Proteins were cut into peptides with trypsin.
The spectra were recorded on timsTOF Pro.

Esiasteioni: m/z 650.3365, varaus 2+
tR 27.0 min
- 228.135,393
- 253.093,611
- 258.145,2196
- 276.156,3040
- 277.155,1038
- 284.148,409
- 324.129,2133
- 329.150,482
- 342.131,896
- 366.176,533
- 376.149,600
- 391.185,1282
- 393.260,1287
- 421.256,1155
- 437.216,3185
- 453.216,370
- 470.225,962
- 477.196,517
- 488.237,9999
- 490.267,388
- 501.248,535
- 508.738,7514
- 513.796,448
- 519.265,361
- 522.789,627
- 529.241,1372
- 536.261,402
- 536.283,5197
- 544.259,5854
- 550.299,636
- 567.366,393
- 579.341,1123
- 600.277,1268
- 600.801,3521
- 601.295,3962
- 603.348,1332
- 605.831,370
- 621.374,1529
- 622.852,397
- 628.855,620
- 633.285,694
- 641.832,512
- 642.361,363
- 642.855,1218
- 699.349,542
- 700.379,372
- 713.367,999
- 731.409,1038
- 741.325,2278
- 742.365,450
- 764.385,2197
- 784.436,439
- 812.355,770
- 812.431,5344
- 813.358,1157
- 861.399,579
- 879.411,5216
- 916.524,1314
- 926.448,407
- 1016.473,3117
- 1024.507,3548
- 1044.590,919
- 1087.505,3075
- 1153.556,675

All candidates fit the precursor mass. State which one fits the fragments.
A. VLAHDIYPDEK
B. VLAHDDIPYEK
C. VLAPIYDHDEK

Option: A; peptide: VLAHDIYPDEK. Series b and y, matched ions: 15 for A, 13 for B and 9 for C.

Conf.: 0.98
Fragment ions: 253.093 = internal-HD, 258.145 = y2-18, 276.156 = y2, 277.155 = internal-IY, 324.129 = internal-AHD, 342.131 = internal-PDE, 366.176 = internal-HDI, 376.149 = internal-YPD, 391.185 = y3, 393.260 = a4, 421.256 = b4, 437.216 = internal-LAHD, 470.225 = y4-18, 488.237 = y4, 508.738 = y8^2, 529.241 = internal-HDIY, 536.283 = b5, 544.259 = y9^2, 600.801 = y10^2, 633.285 = y5-18, 764.385 = y6, 784.436 = a7, 812.431 = b7, 861.399 = y7-18, 879.411 = y7, 1016.473 = y8, 1024.507 = b9, 1087.505 = y9, 1153.556 = b10